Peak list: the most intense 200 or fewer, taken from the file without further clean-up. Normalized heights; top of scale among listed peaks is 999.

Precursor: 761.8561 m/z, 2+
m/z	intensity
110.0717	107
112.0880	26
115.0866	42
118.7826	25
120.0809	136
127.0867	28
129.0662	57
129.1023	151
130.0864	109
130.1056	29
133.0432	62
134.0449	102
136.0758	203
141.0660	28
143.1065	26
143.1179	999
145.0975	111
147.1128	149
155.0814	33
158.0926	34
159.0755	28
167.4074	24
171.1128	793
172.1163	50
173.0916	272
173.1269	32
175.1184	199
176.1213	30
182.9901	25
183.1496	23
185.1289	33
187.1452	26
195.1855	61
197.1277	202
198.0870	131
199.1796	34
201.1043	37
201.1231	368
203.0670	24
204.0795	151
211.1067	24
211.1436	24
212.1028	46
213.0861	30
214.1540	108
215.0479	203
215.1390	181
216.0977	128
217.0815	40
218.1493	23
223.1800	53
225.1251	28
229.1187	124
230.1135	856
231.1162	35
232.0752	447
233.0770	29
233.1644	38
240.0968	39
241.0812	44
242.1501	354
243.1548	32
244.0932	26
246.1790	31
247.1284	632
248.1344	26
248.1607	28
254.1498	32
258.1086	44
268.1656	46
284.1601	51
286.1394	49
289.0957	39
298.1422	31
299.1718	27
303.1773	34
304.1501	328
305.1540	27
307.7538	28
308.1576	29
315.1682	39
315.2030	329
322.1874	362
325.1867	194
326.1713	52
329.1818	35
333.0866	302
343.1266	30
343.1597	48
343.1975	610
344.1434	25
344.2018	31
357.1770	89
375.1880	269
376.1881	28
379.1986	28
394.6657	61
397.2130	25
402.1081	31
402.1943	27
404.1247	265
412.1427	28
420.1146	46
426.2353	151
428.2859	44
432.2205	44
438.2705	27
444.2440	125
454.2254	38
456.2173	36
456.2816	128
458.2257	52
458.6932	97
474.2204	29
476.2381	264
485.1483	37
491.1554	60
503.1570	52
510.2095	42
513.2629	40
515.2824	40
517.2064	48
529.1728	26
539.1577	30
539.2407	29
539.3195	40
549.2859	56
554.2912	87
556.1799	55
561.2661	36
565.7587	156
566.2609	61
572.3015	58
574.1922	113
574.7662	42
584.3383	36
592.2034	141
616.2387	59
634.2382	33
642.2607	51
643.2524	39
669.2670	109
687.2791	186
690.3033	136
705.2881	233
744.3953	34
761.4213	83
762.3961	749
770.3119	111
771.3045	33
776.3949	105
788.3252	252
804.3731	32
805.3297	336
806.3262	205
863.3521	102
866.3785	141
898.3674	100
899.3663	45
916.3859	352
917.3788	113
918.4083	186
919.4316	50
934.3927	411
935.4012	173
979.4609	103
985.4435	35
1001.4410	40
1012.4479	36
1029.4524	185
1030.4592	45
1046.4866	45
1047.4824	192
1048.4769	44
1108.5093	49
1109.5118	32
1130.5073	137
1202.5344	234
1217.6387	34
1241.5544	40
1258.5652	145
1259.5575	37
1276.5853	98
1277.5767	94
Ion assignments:
230.1135 int(TAG)
247.1284 y2
343.1975 int(LTQ)
232.0752 b2
934.3927 b9
242.1501 int(AGL)
916.3859 b9-H2O
304.1501 y3
333.0866 int(C[Carbamidomethyl]GD)
375.1880 y4
404.1247 b4
476.2381 y5
788.3252 b8-H2O
1202.5344 b12-NH3
705.2881 b7
325.1867 int(LTQ-H2O)
1047.4824 b10
687.2791 b7-H2O
935.4012 b9 isotope
204.0795 a2
1258.5652 b13-H2O
592.2034 b6
1130.5073 b11-H2O
456.2816 int(LTQI)
444.2440 int(TLTQ)
229.1187 y2-H2O
574.1922 b6-H2O
134.0449 y1
1276.5853 b13
357.1770 y4-H2O
133.0432 C(cam) immonium
491.1554 b5
458.2257 y5-H2O
286.1394 y3-H2O
212.1028 int(TAG-H2O)
1048.4769 b10 isotope
289.0957 b3
1259.5575 b13-H2O isotope
231.1162 int(TAG) isotope
243.1548 int(AGL) isotope
344.2018 int(LTQ) isotope
233.0770 b2 isotope
376.1881 y4 isotope
305.1540 y3 isotope
248.1344 y2 isotope
Suggested sequence: AC[Carbamidomethyl]GDSTLTQITAGLD
P(correct): 99%
Modifications: carbamidomethylation on C2
Precursor error: -0.3 ppm
Taxon: Mus musculus
Measured neutral mass: 1521.698 Da
Specificity: one end was not made by the enzyme
Order not fixed by the main ion series: A1-C2, T8-Q9

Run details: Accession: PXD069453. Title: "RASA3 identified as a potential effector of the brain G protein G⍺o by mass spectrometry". Sample source (organism): Mus musculus. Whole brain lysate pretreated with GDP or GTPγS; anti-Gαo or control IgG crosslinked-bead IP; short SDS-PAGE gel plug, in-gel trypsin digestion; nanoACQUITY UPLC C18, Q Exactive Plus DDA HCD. Digestion: trypsin. Fragmentation was carried out by HCD, with Q Exactive Plus as the instrument.